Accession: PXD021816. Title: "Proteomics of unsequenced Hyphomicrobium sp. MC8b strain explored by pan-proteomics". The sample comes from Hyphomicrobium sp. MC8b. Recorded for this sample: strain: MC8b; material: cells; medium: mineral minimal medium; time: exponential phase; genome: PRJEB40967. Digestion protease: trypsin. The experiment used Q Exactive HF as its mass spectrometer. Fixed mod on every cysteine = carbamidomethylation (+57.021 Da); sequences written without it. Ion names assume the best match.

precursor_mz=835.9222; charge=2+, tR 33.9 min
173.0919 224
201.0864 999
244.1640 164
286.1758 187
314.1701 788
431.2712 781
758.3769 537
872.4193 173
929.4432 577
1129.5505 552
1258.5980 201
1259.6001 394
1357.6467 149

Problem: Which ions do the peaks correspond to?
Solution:
431.27	y(3)
758.38	y(6)
872.42	y(7)
929.44	y(8)
1129.55	y(10)
1258.60	y(11)
201.09	b(2)
314.17	b(3)
173.09	a(2)
286.18	a(3)

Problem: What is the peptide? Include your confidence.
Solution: AEIVESLGNPDDQRK
Probability correct: 99%

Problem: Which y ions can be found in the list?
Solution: y3, y6, y7, y8, y10 and y11.

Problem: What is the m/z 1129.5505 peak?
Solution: The signal at m/z 1129.5505 corresponds to y(10), namely the last 10 residues (SLGNPDDQRK), charge 1+.

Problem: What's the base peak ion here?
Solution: The ion observed at m/z 201.0864 is b(2). It represents the first 2 residues (AE), charge 1+.